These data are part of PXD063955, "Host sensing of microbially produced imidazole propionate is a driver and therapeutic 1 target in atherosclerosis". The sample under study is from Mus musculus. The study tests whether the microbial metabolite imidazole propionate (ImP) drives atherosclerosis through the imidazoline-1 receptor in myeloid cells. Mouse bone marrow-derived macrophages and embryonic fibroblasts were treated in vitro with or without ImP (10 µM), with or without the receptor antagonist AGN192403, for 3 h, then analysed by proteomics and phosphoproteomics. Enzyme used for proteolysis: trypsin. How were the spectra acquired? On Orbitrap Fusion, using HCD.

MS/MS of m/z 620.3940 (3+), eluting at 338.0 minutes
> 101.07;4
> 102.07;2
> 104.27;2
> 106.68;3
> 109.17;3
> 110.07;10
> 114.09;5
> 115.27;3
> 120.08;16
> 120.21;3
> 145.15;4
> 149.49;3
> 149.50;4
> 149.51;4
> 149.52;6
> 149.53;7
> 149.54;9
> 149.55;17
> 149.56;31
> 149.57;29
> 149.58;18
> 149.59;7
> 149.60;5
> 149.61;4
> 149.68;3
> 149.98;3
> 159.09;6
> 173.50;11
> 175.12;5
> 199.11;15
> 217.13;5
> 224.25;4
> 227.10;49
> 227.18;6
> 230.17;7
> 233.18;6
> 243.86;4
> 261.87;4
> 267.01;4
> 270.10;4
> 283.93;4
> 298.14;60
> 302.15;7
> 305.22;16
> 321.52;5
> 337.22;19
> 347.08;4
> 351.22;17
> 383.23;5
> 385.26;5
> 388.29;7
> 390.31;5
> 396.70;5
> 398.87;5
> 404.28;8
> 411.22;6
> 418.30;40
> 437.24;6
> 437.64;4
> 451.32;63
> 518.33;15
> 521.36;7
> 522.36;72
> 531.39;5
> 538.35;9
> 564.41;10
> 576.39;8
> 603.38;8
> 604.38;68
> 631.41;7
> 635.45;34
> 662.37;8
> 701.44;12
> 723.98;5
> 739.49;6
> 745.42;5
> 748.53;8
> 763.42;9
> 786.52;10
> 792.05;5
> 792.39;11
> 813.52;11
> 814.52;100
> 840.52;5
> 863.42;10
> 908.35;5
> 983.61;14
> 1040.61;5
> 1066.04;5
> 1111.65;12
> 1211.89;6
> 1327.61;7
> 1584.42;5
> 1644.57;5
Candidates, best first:
  [TMTpro]-LWPLPEALLAK[TMTpro] (0.99)
Mods: a TMTpro tag on the N-terminus and a TMTpro tag on K11
Elemental formula: C78[13C]14H149N15[15N]4O20
Monoisotopic mass: 1858.1577 Da
Mass error: +1.3 ppm
Intensity explained: 47%
Bond coverage: 9 of 10
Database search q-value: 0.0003
Protein match: Transducin beta-like protein 3 (Tbl3, Q8C4J7)
Measured neutral mass: 1858.160 Da
Order taken from the database: P5-E6
Labelled peaks: 159.09 [W immonium], 298.14 [PEA internal], 305.22 [intact tag], 390.31 [a1], 411.22 [LPEA internal], 418.30 [b1], 437.24 [PLPE internal], 451.32 [y1], 522.36 [y2], 576.39 [a2], 604.38 [b2], 635.45 [y3], 701.44 [b3], 748.53 [y4], 786.52 [a4], 814.52 [b4], 1040.61 [b6], 1111.65 [b7]